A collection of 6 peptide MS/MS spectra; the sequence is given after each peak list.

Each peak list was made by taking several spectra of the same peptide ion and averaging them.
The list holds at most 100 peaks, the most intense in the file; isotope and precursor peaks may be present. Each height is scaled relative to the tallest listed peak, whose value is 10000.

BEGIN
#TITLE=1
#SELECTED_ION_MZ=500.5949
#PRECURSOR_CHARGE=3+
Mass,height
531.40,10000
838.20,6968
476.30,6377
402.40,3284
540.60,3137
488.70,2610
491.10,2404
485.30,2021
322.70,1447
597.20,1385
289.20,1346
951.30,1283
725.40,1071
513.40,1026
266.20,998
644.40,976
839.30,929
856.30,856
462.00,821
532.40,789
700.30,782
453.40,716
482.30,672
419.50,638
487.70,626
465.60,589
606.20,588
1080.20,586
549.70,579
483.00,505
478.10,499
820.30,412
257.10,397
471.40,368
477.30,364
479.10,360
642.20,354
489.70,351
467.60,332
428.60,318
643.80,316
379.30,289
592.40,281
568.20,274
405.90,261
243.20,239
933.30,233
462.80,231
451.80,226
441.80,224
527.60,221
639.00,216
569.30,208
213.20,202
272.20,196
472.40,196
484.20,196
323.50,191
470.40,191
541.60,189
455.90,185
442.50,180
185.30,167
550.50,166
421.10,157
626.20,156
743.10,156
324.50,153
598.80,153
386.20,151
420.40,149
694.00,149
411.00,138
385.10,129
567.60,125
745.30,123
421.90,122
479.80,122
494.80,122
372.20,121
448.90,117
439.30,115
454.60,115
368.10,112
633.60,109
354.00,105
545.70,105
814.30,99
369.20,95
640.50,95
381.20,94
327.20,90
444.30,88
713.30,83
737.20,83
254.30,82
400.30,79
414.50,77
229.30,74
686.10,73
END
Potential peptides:
1. ESDKAPDLIELNR: very strong, 99%
Modifications: none; Elemental formula: C63H106N18O24; Residues whose order the peaks leave open: E1-D7, N12-R13
Marked peaks: 289.20 = y2+ | 402.40 = y3+ | 531.40 = y4+ | 644.40 = y5+ | 322.70 = y5++ | 379.30 = y6++ | 856.30 = b8+ | 725.40 = b7-H2O+ | 266.20 = b5++ or y4++ | 476.30 = b9-H2O++ or y8-H2O++ | 485.30 = y8++ or b9++ | 513.40 = y4-H2O+ or b5-H2O+ | 532.40 = y4+ M+1

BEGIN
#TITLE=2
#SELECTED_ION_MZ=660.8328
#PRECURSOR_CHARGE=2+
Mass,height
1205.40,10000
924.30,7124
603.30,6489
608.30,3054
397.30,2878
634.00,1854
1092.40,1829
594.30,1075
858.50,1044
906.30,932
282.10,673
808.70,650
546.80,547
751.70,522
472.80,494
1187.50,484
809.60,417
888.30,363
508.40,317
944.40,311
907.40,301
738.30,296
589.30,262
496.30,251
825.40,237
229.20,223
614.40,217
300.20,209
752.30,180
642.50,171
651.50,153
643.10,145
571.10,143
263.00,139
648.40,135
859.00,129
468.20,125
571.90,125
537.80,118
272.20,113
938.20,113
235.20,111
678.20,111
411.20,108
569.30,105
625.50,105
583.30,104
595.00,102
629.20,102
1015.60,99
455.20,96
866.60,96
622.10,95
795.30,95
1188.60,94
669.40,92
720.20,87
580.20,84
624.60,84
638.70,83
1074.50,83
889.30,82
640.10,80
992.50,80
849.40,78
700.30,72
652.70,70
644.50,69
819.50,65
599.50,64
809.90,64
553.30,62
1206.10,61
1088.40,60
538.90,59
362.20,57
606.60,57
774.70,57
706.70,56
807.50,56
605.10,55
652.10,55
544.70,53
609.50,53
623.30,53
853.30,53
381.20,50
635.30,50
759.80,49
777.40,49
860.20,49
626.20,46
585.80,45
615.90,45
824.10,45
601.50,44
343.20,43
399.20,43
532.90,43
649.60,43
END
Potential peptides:
1. EPNNPWSVPALP: very strong, 99%
Modifications: none; Elemental formula: C61H89N15O18; Residues whose order the peaks leave open: E1-W6
Marked peaks: 229.20 = y2+ | 300.20 = y3+ | 397.30 = y4+ | 496.30 = y5+ | 738.30 = b6+ | 825.40 = b7+ | 924.30 = b8+ | 1092.40 = b10+ | 1205.40 = b11+ | 282.10 = y3-H2O+ | 906.30 = b8-H2O+ | 1187.50 = b11-H2O+

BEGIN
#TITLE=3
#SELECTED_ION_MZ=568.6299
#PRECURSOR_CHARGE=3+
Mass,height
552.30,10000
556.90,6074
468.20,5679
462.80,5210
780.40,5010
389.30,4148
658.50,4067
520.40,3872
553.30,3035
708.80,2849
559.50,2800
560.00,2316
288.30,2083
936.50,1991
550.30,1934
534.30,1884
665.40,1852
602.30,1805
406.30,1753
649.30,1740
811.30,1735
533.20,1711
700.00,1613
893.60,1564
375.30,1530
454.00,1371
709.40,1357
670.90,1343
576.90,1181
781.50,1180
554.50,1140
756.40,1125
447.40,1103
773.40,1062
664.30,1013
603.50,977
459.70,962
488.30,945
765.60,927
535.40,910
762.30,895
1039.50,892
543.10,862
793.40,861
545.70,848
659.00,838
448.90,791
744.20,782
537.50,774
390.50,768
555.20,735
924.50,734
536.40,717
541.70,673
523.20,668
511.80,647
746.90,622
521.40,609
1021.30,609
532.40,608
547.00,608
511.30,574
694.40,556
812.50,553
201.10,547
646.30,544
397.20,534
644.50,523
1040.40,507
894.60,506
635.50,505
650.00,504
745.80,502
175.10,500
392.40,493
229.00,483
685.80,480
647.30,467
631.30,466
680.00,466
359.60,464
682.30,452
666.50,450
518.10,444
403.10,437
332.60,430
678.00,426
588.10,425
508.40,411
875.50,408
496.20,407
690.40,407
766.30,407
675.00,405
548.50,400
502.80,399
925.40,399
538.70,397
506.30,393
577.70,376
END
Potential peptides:
1. EHPTQAFLDLYTIR: very strong, 99%
Modifications: none; Elemental formula: C78H118N20O23; Residues whose order the peaks leave open: E1-P3, T4-A6
Marked peaks: 175.10 = y1+ | 288.30 = y2+ | 389.30 = y3+ | 552.30 = y4+ | 665.40 = y5+ | 780.40 = y6+ | 893.60 = y7+ | 447.40 = y7++ | 670.90 = y11++ | 664.30 = b6+ | 811.30 = b7+ | 406.30 = b7++ | 924.50 = b8+ | 462.80 = b8++ | 1039.50 = b9+ | 520.40 = b9++ | 576.90 = b10++ | 658.50 = b11++ | 708.80 = b12++ | 765.60 = b13++ | 534.30 = y4-H2O+ | 646.30 = b6-H2O+ | 793.40 = b7-H2O+ | 649.30 = b11-H2O++ | 700.00 = b12-H2O++ | 756.40 = b13-H2O++ | 553.30 = y4+ M+1 | 666.50 = y5+ M+1 | 781.50 = y6+ M+1 | 894.60 = y7+ M+1 | 925.40 = b8+ M+1 | 1040.40 = b9+ M+1

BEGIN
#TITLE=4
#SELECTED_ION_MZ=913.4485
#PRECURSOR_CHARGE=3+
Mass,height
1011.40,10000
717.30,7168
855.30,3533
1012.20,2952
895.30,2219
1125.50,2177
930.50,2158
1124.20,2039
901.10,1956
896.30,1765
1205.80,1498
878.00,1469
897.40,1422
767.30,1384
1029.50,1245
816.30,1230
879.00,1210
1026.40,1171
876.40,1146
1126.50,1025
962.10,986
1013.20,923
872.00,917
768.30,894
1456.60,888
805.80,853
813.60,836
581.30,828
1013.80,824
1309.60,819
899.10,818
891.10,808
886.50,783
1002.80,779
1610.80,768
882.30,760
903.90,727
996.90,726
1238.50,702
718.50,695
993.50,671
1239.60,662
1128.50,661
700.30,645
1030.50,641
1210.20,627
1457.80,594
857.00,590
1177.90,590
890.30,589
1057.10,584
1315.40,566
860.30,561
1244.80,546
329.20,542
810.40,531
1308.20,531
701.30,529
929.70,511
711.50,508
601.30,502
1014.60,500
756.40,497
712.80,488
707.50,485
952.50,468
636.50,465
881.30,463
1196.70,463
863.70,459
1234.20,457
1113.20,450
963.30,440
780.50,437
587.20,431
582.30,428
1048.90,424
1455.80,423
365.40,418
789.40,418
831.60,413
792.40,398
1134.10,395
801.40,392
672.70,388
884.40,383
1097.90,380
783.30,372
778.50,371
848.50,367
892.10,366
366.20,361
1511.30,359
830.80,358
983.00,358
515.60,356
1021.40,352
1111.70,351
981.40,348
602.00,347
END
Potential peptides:
1. FSIFDAEDTSSDPVVVVNVPAGYGPR: strong, 90%
Modifications: none; Elemental formula: C123H184N30O41; Residues whose order the peaks leave open: F1-E7, D8-T9, S11-D12, P13-V14, P20-G22, G24-R26
Marked peaks: 329.20 = y3+ | 717.30 = y7+ | 816.30 = y8+ | 930.50 = y9+ | 1029.50 = y10+ | 1128.50 = y11+ | 813.60 = y16++ | 857.00 = y17++ | 810.40 = b7+ | 1026.40 = b9+ | 1315.40 = b12+ | 756.40 = b14++ | 1610.80 = b15+ | 805.80 = b15++ | 855.30 = b16++ | 962.10 = b18++ | 1011.40 = b19++ | 1124.20 = b22++ | 1205.80 = b23++ | 700.30 = y7-NH3+ | 792.40 = b7-H2O+ | 1030.50 = y10+ M+1

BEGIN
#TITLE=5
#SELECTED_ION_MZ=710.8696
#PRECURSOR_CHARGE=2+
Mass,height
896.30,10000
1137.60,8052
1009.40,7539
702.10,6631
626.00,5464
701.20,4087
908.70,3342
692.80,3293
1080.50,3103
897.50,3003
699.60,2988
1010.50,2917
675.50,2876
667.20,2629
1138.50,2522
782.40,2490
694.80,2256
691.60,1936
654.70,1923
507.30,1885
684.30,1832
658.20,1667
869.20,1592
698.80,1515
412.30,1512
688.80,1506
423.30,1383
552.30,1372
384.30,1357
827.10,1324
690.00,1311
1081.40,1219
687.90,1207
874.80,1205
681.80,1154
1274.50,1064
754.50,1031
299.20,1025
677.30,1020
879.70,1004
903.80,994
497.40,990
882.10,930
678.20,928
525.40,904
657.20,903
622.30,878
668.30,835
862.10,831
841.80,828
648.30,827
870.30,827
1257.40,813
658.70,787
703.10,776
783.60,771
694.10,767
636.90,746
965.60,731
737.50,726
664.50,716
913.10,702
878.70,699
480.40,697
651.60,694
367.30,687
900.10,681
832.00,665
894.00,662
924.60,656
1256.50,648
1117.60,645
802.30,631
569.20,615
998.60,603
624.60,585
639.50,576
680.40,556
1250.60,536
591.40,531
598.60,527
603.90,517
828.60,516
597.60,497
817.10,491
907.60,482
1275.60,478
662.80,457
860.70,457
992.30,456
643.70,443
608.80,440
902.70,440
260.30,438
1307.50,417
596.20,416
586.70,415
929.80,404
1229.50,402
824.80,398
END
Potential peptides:
1. IGIGALNDDEYLK: very strong, 99%
Modifications: none; Elemental formula: C63H101N15O22; Residues whose order the peaks leave open: none
Marked peaks: 260.30 = y2+ | 423.30 = y3+ | 552.30 = y4+ | 667.20 = y5+ | 782.40 = y6+ | 896.30 = y7+ | 1009.40 = y8+ | 1080.50 = y9+ | 1137.60 = y10+ | 569.20 = y10++ | 1250.60 = y11+ | 626.00 = y11++ | 1307.50 = y12+ | 412.30 = b5+ | 525.40 = b6+ | 639.50 = b7+ | 754.50 = b8+ | 869.20 = b9+ | 998.60 = b10+ | 1274.50 = b12+ | 507.30 = b6-H2O+ | 622.30 = b7-NH3+ | 1256.50 = b12-H2O+ | 384.30 = a5+ | 702.10 = prec-H2O++ | 668.30 = y5+ M+1 | 783.60 = y6+ M+1 | 870.30 = b9+ M+1 | 1010.50 = y8+ M+1 | 1081.40 = y9+ M+1 | 1138.50 = y10+ M+1 | 1275.60 = b12+ M+1

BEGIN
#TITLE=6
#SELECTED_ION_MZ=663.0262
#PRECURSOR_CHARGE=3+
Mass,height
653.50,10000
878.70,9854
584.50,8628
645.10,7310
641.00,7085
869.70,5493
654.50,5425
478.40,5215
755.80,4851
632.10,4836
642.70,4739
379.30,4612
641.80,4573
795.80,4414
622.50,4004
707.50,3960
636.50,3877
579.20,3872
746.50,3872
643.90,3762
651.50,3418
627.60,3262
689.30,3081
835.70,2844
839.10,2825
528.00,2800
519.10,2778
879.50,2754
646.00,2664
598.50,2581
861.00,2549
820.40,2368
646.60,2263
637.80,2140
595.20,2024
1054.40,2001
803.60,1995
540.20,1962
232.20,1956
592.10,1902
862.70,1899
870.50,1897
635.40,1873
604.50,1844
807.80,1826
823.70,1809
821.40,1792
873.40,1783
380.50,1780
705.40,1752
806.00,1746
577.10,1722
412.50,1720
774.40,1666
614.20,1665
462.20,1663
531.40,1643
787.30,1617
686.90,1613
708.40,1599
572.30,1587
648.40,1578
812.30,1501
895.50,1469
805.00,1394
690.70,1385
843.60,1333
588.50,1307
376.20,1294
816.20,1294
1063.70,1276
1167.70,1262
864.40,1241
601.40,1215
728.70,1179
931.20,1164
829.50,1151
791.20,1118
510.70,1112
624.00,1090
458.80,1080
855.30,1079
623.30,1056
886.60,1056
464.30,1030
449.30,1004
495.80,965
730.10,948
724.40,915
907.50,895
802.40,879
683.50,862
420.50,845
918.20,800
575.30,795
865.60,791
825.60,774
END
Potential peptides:
1. HSVTSTITNLLLQTVM[+15.9949]GR: strong, 90%
Modifications: oxidation on M16; Elemental formula: C84H147N25O28S; Residues whose order the peaks leave open: H1-L10, G17-R18
Marked peaks: 232.20 = y2+ | 379.30 = y3+ | 478.40 = y4+ | 579.20 = y5+ | 707.50 = y6+ | 820.40 = y7+ | 528.00 = b10++ | 1167.70 = b11+ | 584.50 = b11++ | 641.00 = b12++ | 755.80 = b14++ | 805.00 = b15++ | 878.70 = b16++ | 575.30 = b11-H2O++ | 869.70 = b16-H2O++ | 708.40 = y6+ M+1

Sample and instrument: Organism(s): Schizosaccharomyces pombe. Fragmentation was done with CID. Fragments were measured at unit resolution, so match them within 0.5 m/z.